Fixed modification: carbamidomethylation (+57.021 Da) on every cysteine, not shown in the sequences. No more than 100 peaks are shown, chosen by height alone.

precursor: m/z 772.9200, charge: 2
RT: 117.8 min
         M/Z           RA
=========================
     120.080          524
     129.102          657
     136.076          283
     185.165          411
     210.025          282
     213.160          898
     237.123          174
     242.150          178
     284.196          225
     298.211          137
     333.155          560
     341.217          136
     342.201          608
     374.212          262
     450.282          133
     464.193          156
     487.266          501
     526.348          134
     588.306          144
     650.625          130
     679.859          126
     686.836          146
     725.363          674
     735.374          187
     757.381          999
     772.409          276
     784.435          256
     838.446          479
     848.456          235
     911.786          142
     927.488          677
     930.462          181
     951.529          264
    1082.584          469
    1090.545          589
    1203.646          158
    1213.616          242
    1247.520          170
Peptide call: LVEIYGIPENIER (0.90)
Modified residues: none
Molecular formula: C70H113N17O22
Calculated mass: 1543.8246 Da
Share of listed intensity explained: 36%
Protein: K Homology domain-containing protein (fubl-3, Q9BLA0)
Taxon: Caenorhabditis elegans
What each peak is: 136.08 -> imm(Y); 185.17 -> a2; 213.16 -> b2; 342.20 -> b3; 757.38 -> y6; 927.49 -> y8; 1090.55 -> y9; 1203.65 -> y10

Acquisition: organism=Caenorhabditis elegans. Experimental condition: material: whole worms; extract: tryptic digest of worm lysate. Enzyme used for proteolysis: trypsin. Mass spectrometer: Q Exactive.